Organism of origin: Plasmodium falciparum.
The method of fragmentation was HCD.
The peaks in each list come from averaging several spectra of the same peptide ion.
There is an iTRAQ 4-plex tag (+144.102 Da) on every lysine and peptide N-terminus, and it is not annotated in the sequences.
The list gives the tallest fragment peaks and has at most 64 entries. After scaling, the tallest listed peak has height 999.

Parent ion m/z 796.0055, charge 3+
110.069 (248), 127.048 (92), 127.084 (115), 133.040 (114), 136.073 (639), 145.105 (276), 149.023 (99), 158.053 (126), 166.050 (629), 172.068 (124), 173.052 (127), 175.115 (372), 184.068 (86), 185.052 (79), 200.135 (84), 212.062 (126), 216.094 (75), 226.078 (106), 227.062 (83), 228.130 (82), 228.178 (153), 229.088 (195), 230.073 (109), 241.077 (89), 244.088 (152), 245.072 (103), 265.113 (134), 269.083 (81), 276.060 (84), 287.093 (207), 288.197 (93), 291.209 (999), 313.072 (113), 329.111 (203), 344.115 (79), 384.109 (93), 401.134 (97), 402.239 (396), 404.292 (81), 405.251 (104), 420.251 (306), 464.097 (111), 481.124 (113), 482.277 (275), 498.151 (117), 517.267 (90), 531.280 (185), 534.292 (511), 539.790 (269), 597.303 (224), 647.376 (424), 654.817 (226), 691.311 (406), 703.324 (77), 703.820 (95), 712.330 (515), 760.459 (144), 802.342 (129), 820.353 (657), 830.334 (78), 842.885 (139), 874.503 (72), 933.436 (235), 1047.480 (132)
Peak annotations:
- y1 +M(ox), 166.050
- y2 +Y, 329.111
- b5 2+, 482.277
- b6 2+ +D, 539.790
- b7 2+ +D, 597.303
- b8 2+ +D, 654.817
- b9 2+ +D, 712.330
- b11 2+ +FN, 842.885
- y2-CH4SO, 265.113
- b6-NH3 2+, 531.280
- b9-H2O 2+, 703.324
- b9-NH3 2+, 703.820
- immonium Y, 136.073
- intact tag, 145.105
Leading candidate: RKQFDDDDDFNEEDYM(ox) (99%)
Calculated mass: 2384.9947 Da; Intensity explained: 30%; Residues the ladder does not order: R1-D5, F10-N11, E12-D14